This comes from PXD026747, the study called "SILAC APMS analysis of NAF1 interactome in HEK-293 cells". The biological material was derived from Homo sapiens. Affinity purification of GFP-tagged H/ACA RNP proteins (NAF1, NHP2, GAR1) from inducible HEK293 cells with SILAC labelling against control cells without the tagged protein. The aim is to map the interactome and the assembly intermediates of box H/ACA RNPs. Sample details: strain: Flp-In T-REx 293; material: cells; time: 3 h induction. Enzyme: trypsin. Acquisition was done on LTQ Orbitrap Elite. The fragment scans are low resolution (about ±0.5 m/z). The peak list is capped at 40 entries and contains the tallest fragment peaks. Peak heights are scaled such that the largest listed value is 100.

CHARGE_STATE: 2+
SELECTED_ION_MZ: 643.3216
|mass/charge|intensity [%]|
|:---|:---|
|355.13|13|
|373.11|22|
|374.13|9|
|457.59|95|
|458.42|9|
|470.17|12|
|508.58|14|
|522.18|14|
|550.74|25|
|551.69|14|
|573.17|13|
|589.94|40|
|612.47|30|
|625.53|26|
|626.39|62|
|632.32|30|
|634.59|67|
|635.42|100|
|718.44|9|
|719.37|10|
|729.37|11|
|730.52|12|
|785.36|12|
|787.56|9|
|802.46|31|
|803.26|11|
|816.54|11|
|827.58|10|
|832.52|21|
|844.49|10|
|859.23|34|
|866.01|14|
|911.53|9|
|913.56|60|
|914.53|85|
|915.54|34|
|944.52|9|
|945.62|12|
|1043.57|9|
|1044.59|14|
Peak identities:
m/z 729.37: y7+
m/z 816.54: y8+ +S
m/z 913.56: y9+ +P
m/z 457.59: y9++
m/z 373.11: b3+ +EGW
m/z 470.17: b4+ +P
m/z 355.13: b3-H2O+
m/z 634.59: prec-H2O++
Best candidate: EGWPSSAYGVTK[+4.0251] (55%) / none of these (45%)
Measured neutral mass: 1284.629 Da